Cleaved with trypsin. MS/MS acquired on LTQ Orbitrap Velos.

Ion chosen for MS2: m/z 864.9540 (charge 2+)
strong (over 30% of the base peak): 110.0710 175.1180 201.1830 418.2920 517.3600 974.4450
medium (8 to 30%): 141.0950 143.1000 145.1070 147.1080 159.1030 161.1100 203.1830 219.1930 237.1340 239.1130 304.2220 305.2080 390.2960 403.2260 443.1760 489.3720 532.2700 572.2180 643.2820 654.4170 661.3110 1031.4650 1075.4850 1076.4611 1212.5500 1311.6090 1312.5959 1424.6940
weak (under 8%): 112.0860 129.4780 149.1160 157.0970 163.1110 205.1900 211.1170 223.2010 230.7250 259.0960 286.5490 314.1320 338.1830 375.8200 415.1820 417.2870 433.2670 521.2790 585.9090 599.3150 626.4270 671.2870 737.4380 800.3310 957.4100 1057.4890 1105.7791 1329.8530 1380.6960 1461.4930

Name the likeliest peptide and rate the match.
[+304.2054]-LVHTPSEEEVER (almost certain)

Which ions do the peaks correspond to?
110.0710: imm H
112.0860: imm R-NH3
175.1180: y1
211.1170: int HT-CO
237.1340: int VH
239.1130: int HT
305.2080: cleaved tag
314.1320: int PSE
338.1830: int VHT
390.2960: a1
403.2260: y3
415.1820: int TPSE
418.2920: b1
443.1760: int PSEE
489.3720: a2
517.3600: b2
532.2700: y4
572.2180: int PSEEE
599.3150: b8²⁺
626.4270: a3
654.4170: b3
661.3110: y5
671.2870: int PSEEEV
957.4100: y8-NH3
974.4450: y8
1057.4890: y9-H2O
1075.4850: y9
1212.5500: y10
1311.6090: y11